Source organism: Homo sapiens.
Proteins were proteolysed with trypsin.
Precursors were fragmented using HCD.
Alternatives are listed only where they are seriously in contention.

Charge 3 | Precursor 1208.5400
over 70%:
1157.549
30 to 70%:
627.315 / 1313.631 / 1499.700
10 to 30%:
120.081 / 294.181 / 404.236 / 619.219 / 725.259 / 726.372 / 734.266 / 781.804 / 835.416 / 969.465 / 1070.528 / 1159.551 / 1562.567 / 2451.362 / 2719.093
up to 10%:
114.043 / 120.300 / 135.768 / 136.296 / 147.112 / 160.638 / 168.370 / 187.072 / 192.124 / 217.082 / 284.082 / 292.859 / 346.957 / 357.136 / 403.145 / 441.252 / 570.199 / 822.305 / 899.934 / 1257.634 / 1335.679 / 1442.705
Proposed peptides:
#1 TDADSESDNSDNNTIFVQGLGEGVSTDQVGEFFK selected as M+1 75%
#2 TDADSESDNSDNN(+0.98)TIFVQGLGEGVSTDQVGEFFK 5%
Observed mass: 3622.598 Da (M+1 peak)
Peak annotations for the leading candidate: 147.11: y1 | 294.18: y2 | 441.25: y3 | 627.32: y5 | 726.37: y6 | 969.47: y8 | 1070.53: y9 | 1157.55: y10 | 1313.63: y12 | 1499.70: y14 | 835.42: y16++ | 217.08: b2 | 403.15: b4 | 619.22: b6 | 1562.57: b15-NH3 | 187.07: internal DA | 120.08: F immonium